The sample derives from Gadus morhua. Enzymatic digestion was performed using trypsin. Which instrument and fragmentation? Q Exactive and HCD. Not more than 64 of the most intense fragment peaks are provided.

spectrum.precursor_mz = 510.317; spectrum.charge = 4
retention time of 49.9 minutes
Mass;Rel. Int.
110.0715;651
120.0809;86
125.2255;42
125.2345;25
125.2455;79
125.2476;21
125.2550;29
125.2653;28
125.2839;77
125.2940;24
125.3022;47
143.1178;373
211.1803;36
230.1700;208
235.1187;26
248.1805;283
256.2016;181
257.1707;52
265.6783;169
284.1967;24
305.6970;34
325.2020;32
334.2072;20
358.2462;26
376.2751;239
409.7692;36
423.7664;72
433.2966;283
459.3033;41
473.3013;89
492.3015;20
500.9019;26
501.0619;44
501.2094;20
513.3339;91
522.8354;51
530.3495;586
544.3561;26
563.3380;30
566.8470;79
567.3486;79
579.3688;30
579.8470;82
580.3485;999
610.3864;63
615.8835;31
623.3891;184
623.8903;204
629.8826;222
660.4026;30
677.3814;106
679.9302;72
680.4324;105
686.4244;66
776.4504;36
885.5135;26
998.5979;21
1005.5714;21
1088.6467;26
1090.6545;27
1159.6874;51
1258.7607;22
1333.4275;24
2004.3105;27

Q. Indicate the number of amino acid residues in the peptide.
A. 12 residues long.

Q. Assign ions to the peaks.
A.
- y1, 376.2751
- y2, 433.2966
- y3, 530.3495
- y3++, 265.6783
- y4++, 334.2072
- b2++, 358.2462
- b3++, 423.7664
- b4++, 473.3013
- b5++, 522.8354
- b6, 1159.6874
- b6++, 580.3485
- b7, 1258.7607
- b7++, 629.8826
- b8++, 686.4244
- int(HP), 235.1187
- imm(H), 110.0715
- cleaved tag, 230.1700

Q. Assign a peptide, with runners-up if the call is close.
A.
1) [+229.1629]-K[+229.1629]QMVVDVLHPGK[+229.1629] | 99%

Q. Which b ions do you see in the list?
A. b2, b3, b4, b5, b6, b7 and b8.